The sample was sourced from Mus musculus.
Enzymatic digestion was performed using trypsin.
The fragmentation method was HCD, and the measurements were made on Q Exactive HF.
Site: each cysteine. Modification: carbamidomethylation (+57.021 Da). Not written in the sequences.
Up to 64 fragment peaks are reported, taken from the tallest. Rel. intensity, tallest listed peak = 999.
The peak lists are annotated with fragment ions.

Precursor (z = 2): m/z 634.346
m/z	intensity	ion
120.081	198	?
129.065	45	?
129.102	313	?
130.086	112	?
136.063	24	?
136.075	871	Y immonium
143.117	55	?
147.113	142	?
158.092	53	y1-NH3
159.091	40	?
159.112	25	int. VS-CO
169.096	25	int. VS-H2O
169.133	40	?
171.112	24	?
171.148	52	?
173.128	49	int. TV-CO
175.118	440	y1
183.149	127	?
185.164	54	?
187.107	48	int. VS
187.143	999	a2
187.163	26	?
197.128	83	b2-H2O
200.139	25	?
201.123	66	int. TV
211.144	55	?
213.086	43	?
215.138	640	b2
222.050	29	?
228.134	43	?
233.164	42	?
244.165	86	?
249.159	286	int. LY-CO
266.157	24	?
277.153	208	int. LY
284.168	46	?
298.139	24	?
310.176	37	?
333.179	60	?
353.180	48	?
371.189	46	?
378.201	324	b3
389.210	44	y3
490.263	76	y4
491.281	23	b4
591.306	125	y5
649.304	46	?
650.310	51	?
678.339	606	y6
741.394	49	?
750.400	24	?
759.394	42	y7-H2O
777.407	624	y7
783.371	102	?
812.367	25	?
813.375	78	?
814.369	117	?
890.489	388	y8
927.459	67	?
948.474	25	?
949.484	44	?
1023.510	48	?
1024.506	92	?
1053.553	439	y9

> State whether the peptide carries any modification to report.
Modifications to report: none.

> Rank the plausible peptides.
TLYLVSTTVDR
Est. probability: 0.99
Alternatives: nothing close

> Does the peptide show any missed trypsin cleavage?
No, none.

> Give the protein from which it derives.
Maestro heat-like repeat-containing protein family member 1 (Mroh1, E0CZ22), residues 468 to 478.

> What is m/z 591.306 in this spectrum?
The peak at m/z 591.306 is assigned to y5, which represents the last 5 residues (TTVDR), charge 1+.